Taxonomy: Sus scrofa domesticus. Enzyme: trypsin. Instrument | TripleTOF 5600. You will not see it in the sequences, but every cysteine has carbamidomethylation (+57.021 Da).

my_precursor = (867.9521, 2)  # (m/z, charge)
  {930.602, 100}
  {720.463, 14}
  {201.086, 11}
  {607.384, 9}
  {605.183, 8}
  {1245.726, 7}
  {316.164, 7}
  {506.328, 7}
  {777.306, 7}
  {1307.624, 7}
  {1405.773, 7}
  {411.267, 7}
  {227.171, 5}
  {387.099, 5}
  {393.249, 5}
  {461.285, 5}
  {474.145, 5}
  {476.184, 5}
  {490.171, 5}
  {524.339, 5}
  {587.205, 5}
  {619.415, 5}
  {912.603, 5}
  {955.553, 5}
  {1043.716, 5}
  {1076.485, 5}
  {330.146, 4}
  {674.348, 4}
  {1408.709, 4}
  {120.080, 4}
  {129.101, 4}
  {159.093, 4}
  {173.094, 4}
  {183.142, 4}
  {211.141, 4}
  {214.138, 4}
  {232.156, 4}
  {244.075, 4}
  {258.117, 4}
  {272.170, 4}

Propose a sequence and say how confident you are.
{"AEECDSIPILLSLFK": 0.99}

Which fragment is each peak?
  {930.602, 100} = y8
  {720.463, 14} = y6
  {201.086, 11} = b2
  {607.384, 9} = y5
  {605.183, 8} = b5
  {1245.726, 7} = y11
  {316.164, 7} = none
  {506.328, 7} = none
  {777.306, 7} = none
  {1307.624, 7} = none
  {1405.773, 7} = y12
  {411.267, 7} = none
  {227.171, 5} = none
  {387.099, 5} = none
  {393.249, 5} = none
  {461.285, 5} = none
  {474.145, 5} = none
  {476.184, 5} = none
  {490.171, 5} = none
  {524.339, 5} = int PILLS
  {587.205, 5} = none
  {619.415, 5} = none
  {912.603, 5} = y8-H2O
  {955.553, 5} = none
  {1043.716, 5} = none
  {1076.485, 5} = none
  {330.146, 4} = none
  {674.348, 4} = none
  {1408.709, 4} = none
  {120.080, 4} = imm. F
  {129.101, 4} = y1-H2O
  {159.093, 4} = none
  {173.094, 4} = a2
  {183.142, 4} = none
  {211.141, 4} = int IP
  {214.138, 4} = none
  {232.156, 4} = none
  {244.075, 4} = none
  {258.117, 4} = none
  {272.170, 4} = none

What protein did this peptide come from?
AAA+ ATPase domain-containing protein (A0A8D1PY09), residues 2907 to 2921; the same sequence is also encoded elsewhere (other genes: 24).

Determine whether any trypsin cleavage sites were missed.
None present.